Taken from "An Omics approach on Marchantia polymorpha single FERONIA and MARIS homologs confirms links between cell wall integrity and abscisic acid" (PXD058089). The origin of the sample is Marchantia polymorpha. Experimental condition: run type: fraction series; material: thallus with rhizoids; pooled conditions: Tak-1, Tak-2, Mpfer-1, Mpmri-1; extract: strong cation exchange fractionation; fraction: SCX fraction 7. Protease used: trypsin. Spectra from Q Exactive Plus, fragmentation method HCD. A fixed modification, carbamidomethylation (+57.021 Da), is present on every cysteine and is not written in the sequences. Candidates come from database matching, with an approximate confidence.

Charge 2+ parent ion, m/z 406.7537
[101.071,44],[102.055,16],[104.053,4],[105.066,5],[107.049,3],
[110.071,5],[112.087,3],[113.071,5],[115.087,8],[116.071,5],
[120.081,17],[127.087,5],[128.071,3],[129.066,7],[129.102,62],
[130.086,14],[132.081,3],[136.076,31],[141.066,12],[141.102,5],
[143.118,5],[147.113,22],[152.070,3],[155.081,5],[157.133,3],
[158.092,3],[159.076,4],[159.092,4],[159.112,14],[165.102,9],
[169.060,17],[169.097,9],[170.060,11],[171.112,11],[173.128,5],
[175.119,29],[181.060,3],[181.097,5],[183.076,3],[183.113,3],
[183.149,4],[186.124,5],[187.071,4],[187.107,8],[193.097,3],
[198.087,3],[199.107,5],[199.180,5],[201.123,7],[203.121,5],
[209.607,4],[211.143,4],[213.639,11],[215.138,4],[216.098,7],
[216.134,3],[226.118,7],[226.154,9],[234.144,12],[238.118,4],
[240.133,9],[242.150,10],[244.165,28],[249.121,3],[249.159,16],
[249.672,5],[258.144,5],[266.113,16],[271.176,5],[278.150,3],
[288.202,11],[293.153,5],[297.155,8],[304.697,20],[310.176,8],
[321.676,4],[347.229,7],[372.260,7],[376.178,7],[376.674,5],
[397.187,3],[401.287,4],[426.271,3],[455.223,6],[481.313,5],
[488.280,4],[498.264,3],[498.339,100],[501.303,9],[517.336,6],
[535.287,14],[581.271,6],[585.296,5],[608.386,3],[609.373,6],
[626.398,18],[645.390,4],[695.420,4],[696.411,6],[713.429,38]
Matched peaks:
175.119  y1+
288.202  y2+
401.287  y3+
498.339  y4+
249.672  y4++
626.398  y5+
713.429  y6+
187.107  b2+
158.092  y1-NH3+
271.176  y2-NH3+
481.313  y4-NH3+
609.373  y5-NH3+
695.420  y6-H2O+
169.097  b2-H2O+
297.155  b3-H2O+
159.112  a2+
101.071  imm Q
112.087  imm R-NH3
Proposed peptide: VSQPIIR
Confidence in the match: 0.99
Also possible: none
Modified residues: none | Chemical formula: C36H65N11O10 | Share of listed intensity explained: 32% | Bond coverage: 6 of 6 | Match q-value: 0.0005 | Protein: Uncharacterized protein (AXG93_4876s1090, A0A176WC36) | Protein positions: 223-229 | Observed mass: 811.493 Da